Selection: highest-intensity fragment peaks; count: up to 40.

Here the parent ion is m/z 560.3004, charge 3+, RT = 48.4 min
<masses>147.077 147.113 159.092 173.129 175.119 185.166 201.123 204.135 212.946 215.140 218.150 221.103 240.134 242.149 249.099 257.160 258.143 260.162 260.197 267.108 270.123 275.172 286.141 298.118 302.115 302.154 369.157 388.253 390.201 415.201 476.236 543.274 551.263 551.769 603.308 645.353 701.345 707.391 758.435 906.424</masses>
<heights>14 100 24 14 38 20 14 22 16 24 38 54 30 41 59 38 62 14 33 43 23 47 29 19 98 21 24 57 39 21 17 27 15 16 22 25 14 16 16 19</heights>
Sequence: EHARPQTTLEQLQK (confidence 90%)
Modifications: none
Formula: C71H119N23O24
Theoretical neutral mass: 1677.8798 Da
Share of listed intensity explained: 38%
Order taken from the database: E1-H2, A3-T8, E10-Q11
Peak assignments: y1 at 147.11, y2-NH3 at 258.14, b2-H2O at 249.10, y3 at 388.25, y2 at 275.17, b2 at 267.11, y2-H2O at 257.16, y5 at 645.35, b4-H2O at 476.24, y6 at 758.44, b6-H2O at 701.35

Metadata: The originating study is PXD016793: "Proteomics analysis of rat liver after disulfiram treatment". The sample is from Rattus norvegicus. Sample details: strain: Sprague-Dawley; material: liver; treatment: none (standard diet alone); dose: 0 mg/kg body weight; medium: standard diet; time: 12 weeks. The digesting enzyme was trypsin. Which instrument and fragmentation? Q Exactive and HCD.